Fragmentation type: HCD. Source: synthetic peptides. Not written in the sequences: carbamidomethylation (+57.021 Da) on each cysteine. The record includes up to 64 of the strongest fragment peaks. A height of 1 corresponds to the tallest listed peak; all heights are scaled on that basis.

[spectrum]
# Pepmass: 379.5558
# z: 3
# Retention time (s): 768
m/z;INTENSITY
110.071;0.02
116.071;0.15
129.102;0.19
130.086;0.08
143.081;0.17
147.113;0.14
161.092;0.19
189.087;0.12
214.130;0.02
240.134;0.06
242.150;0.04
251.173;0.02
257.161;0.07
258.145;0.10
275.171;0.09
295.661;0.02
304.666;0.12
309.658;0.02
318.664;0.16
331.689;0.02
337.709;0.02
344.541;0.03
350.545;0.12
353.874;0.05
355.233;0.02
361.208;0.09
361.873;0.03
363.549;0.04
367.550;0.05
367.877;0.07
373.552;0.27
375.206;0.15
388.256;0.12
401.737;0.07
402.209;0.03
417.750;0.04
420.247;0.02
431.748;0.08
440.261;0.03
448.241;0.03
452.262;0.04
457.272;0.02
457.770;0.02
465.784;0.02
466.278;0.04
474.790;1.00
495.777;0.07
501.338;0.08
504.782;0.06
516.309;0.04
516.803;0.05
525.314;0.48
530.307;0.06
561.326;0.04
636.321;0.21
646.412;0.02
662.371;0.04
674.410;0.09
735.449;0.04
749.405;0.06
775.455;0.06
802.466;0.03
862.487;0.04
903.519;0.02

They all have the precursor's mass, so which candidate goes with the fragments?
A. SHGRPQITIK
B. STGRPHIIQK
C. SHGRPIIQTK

B.

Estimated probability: 0.99
Labelled peaks: 147.113 [y(1)], 275.171 [y(2)], 388.256 [y(3)], 501.338 [y(4)], 251.173 [y(4)²⁺], 735.449 [y(6)], 474.790 [y(8)²⁺], 525.314 [y(9)²⁺], 350.545 [y(9)³⁺], 189.087 [b(2)], 402.209 [b(4)], 636.321 [b(6)], 318.664 [b(6)²⁺], 749.405 [b(7)], 375.206 [b(7)²⁺], 862.487 [b(8)], 431.748 [b(8)²⁺], 495.777 [b(9)²⁺], 129.102 [y(1)-H2O], 130.086 [y(1)-NH3], 257.161 [y(2)-H2O], 258.145 [y(2)-NH3], 466.278 [y(8)-NH3²⁺], 516.309 [y(9)-H2O²⁺], 516.803 [y(9)-NH3²⁺], 309.658 [b(6)-H2O²⁺], 161.092 [a(2)], 373.552 [p-H2O³⁺], 214.130 [int GR], 242.150 [int IQ], 355.233 [int IIQ], 448.241 [int GRPH], 110.071 [immonium H]